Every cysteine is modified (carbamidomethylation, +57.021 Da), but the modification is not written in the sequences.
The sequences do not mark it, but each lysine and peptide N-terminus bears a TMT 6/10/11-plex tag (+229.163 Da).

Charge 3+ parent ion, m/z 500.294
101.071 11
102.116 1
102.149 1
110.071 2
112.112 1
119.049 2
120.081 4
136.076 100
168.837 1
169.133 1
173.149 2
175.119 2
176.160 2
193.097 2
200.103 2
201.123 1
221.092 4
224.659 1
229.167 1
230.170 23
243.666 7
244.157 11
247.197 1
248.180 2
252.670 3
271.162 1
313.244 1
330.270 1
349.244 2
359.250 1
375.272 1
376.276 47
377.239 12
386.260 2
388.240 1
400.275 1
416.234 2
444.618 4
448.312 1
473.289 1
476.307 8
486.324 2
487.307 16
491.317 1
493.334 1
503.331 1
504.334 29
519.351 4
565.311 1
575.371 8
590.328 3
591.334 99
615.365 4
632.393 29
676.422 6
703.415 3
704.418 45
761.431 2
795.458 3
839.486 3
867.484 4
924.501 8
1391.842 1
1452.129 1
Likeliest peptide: FVDLYGAQK (0.99)
Mods: only the fixed ones | Calculated mass: 1497.8597 Da | Explained intensity: 88% | Species: Rattus norvegicus | Observed mass: 1497.860 Da
Fragment ions:
  376.276 y1+
  504.334 y2+
  252.670 y2++
  575.371 y3+
  632.393 y4+
  795.458 y5+
  377.239 b1+
  476.307 b2+
  591.334 b3+
  704.418 b4+
  867.484 b5+
  924.501 b6+
  359.250 y1-NH3+
  486.324 y2-H2O+
  487.307 y2-NH3+
  244.157 y2-NH3++
  615.365 y4-NH3+
  349.244 a1+
  448.312 a2+
  676.422 a4+
  839.486 a5+
  193.097 internal YG-CO
  200.103 internal AQ
  221.092 internal YG
  101.071 Q immonium
  120.081 F immonium
  136.076 Y immonium
  230.170 whole tag

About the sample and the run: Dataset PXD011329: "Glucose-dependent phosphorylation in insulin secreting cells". Sample source (organism): Rattus norvegicus. The digest was prepared with trypsin. Instrument: LTQ Orbitrap Elite.